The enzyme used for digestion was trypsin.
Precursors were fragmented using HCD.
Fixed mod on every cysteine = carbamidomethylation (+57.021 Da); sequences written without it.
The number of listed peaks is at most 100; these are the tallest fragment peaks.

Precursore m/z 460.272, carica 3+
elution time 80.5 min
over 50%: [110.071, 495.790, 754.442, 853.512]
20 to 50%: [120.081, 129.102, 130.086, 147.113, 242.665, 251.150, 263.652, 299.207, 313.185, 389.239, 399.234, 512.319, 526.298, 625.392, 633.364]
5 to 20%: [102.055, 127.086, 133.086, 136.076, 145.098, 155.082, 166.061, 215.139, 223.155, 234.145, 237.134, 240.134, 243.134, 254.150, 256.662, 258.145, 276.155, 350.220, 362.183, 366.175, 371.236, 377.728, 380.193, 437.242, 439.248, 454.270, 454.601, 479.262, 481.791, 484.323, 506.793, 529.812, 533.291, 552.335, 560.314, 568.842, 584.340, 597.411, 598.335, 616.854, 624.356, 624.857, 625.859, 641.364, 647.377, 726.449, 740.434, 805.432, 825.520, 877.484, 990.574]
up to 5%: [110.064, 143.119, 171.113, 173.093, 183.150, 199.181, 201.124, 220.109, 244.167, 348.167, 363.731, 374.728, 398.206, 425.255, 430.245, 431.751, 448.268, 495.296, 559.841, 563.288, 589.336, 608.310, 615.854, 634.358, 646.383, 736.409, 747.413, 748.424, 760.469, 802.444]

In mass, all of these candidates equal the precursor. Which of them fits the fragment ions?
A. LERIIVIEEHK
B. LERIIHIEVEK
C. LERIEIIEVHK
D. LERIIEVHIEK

Select D (LERIIEVHIEK). b and y ions matched: 9 for A, 11 for B, 12 for C and 19 for D.

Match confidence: 99%
Annotated peaks: 147.113 is y1, 276.155 is y2, 389.239 is y3, 526.298 is y4, 263.652 is y4++, 313.185 is y5++, 568.842 is y9++, 633.364 is y10++, 243.134 is b2, 399.234 is b3, 512.319 is b4, 256.662 is b4++, 754.442 is b6, 377.728 is b6++, 853.512 is b7, 990.574 is b8, 495.790 is b8++, 552.335 is b9++, 616.854 is b10++, 129.102 is y1-H2O, 130.086 is y1-NH3, 258.145 is y2-H2O, 481.791 is y8-H2O++, 559.841 is y9-H2O++, 624.356 is y10-H2O++, 495.296 is b4-NH3, 215.139 is a2, 371.236 is a3, 484.323 is a4, 726.449 is a6, 825.520 is a7, 454.270 is precursor-H2O+++, 454.601 is precursor-NH3+++, 223.155 is internal-HI-CO, 237.134 is internal-VH, 251.150 is internal-HI, 348.167 is internal-EVH-H2O, 350.220 is internal-VHI, 362.183 is internal-HIE-H2O, 366.175 is internal-EVH, 380.193 is internal-HIE, 479.262 is internal-IEVH, 102.055 is imm E, 110.071 is imm H, 624.857 is y10-H2O++ M+1